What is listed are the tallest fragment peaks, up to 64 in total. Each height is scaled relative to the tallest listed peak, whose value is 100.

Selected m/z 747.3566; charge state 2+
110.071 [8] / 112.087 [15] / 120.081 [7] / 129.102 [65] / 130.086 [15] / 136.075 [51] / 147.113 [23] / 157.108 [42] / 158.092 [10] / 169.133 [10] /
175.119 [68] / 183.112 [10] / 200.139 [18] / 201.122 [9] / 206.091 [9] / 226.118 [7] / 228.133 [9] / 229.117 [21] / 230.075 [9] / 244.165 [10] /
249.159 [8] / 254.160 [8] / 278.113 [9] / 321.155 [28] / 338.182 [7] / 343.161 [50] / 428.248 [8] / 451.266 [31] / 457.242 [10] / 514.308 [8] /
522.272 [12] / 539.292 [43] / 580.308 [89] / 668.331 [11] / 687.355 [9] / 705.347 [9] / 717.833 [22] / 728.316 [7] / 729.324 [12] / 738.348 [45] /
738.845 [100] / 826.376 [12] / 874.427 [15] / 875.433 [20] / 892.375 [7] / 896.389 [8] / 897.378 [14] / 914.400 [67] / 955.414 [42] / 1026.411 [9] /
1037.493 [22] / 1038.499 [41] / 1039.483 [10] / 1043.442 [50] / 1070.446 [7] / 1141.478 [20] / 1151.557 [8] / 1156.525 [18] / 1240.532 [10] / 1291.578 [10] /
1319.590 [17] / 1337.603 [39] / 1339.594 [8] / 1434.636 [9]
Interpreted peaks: precursor-NH3 2+ 738.85, y4 580.31, y1 175.12, b8 914.40, immonium Y 136.08, b9 1043.44, precursor-H2O 2+ 738.35, b5 539.29, y1-H2O 157.11, y7 955.41, y11 1337.60, y3 451.27, y2-NH3 321.16, y9 1141.48, b10 1156.53, b11 1319.59, immonium R-NH3 112.09, b8-NH3 897.38, y6 826.38, b5-NH3 522.27, b6 668.33, y1-NH3 158.09, b9-NH3 1026.41, b8-H2O 896.39, b2 254.16, y2 338.18, y8 1070.45
Call: RPVADEMDEIYR [0.99]
Precursor error: +0.4 ppm | Matched intensity: 61% | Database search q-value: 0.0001 | From protein: AAEL006992-PA (CYP6AG6, A0A1S4FF88) | Position in protein: 51-62 | Taxon: Aedes aegypti | Order not shown by the fragments: M7-D8

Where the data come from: The study covers Aedes aegypti and Dengue virus. Protease used: trypsin.